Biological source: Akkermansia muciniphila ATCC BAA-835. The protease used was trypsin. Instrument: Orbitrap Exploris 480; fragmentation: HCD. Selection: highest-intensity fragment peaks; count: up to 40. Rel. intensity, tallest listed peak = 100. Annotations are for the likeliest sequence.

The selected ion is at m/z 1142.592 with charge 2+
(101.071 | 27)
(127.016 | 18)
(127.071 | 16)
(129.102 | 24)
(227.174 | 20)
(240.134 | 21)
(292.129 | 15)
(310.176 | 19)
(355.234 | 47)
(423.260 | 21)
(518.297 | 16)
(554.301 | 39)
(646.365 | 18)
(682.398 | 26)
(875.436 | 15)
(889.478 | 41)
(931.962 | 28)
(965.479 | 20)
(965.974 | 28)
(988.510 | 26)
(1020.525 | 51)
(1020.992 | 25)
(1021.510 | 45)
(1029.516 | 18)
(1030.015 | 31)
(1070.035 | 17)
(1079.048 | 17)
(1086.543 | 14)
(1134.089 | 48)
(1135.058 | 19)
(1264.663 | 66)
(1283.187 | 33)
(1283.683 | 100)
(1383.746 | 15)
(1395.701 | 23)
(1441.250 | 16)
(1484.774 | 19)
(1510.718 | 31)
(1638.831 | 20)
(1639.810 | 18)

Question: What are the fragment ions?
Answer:
310.176 → y2
423.260 → y3
554.301 → y4
682.398 → y5
1264.663 → y10
1395.701 → y11
1510.718 → y12
1638.831 → y13
965.479 → y15²⁺
1029.516 → y16²⁺
227.174 → b2
355.234 → b3
518.297 → b4
889.478 → b7
1020.525 → b8
129.102 → y1-H2O
875.436 → y14-NH3²⁺
1020.992 → y16-NH3²⁺
1134.089 → p-NH3²⁺
292.129 → internal QY
101.071 → Imm-Q
965.974 → y15²⁺+i
1030.015 → y16²⁺+i

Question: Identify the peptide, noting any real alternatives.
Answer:
#1 LLQYQKDMPEENIKMLYK | near certain, 99%

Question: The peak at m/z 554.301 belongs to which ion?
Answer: Assignment for m/z 554.301: y4, i.e. the last 4 residues (MLYK), charge 1+.